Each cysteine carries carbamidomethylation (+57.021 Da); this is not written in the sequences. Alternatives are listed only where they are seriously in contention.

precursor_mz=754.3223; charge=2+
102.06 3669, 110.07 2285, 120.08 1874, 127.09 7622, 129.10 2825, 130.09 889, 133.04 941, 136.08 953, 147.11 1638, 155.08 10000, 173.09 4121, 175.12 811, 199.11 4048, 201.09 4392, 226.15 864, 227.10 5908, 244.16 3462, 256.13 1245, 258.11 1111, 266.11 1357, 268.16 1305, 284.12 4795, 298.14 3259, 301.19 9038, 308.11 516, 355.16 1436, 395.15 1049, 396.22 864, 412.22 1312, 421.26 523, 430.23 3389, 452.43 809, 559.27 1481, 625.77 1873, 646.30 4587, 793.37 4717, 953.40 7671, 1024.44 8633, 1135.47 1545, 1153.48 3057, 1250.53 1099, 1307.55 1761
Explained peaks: 147.11 y1; 244.16 y2; 301.19 y3; 430.23 y4; 559.27 y5; 646.30 y6; 793.37 y7; 953.40 y8; 1024.44 y9; 1153.48 y10; 1250.53 y11; 625.77 y11^2; 1307.55 y12; 201.09 b2; 258.11 b3; 355.16 b4; 129.10 y1-18; 130.09 y1-17; 226.15 y2-18; 412.22 y4-18; 1135.47 y10-18; 173.09 a2; 127.09 int GP-28; 155.08 int GP; 199.11 int PE-28; 227.10 int PE; 266.11 int EGP-18; 284.12 int EGP; 298.14 int PEA; 308.11 int CF; 102.06 immonium E; 120.08 immonium F; 133.04 immonium C(cam)
Hits:
  AEGPEACFSEEGPK, confident
Modified residues: only the fixed ones | Bonds covered: 12 of 13 | From protein: Afamin (AFM, F7B3I5) | Species: Equus caballus | Precursor neutral mass: 1506.630 Da | Order taken from the database: A1-E2

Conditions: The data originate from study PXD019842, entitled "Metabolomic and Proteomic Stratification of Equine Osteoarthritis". The sample derives from Equus caballus. Sample conditions: material: synovial fluid; extract: ProteoMiner depleted. Digestion was done with trypsin. Acquisition was done on Q Exactive.